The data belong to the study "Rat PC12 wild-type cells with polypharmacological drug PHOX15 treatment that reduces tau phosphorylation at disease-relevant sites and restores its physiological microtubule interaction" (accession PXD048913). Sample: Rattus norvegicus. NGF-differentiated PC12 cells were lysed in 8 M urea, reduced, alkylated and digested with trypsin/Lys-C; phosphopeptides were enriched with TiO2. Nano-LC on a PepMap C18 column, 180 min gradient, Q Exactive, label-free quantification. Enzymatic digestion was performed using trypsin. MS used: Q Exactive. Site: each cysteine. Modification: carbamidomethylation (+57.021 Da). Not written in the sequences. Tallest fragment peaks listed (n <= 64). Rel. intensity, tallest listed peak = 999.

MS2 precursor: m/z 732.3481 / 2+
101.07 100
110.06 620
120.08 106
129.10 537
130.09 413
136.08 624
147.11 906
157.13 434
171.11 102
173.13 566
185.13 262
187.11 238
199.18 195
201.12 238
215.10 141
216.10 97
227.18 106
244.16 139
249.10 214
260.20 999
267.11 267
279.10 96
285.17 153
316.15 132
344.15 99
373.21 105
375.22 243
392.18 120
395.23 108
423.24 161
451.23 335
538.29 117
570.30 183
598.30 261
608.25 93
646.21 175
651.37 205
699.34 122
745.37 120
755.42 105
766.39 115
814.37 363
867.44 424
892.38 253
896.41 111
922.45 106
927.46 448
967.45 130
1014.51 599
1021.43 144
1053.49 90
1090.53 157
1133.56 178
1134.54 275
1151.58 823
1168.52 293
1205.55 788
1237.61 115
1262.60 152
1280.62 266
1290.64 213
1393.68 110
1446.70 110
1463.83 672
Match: DVEFEVVGDTPEK (90%)
Molecular formula: C64H98N14O25
Error: -0.8 ppm
Matched intensity: 16%
Backbone bonds with an ion: 5 of 12
Protein: SUMO-activating enzyme subunit 2 (Uba2, B1WC32)
Fragment ions:
101.07 100 ?
110.06 620 ?
120.08 106 immonium F
129.10 537 y1-H2O
130.09 413 y1-NH3
136.08 624 ?
147.11 906 y1
157.13 434 ?
171.11 102 ?
173.13 566 ?
185.13 262 ?
187.11 238 a2
199.18 195 ?
201.12 238 ?
215.10 141 b2
216.10 97 ?
227.18 106 ?
244.16 139 ?
249.10 214 ?
260.20 999 ?
267.11 267 ?
279.10 96 ?
285.17 153 ?
316.15 132 a3
344.15 99 b3
373.21 105 y3
375.22 243 ?
392.18 120 ?
395.23 108 ?
423.24 161 ?
451.23 335 ?
538.29 117 ?
570.30 183 ?
598.30 261 ?
608.25 93 ?
646.21 175 ?
651.37 205 ?
699.34 122 ?
745.37 120 y7
755.42 105 ?
766.39 115 ?
814.37 363 ?
867.44 424 ?
892.38 253 ?
896.41 111 ?
922.45 106 ?
927.46 448 ?
967.45 130 ?
1014.51 599 ?
1021.43 144 ?
1053.49 90 ?
1090.53 157 ?
1133.56 178 ?
1134.54 275 ?
1151.58 823 ?
1168.52 293 ?
1205.55 788 ?
1237.61 115 ?
1262.60 152 ?
1280.62 266 ?
1290.64 213 ?
1393.68 110 ?
1446.70 110 ?
1463.83 672 ?
Looks chimeric with: ALEHFTDLYDIK [z=2] - b2 185.13; y2 260.20; y3 375.22; b4 451.23; y4 538.29; b5 598.30; y5 651.37; b7 814.37; y7 867.44; b8 927.46; y8 1014.51; b9 1090.53; y9 1151.58; b10 1205.55; y10 1280.62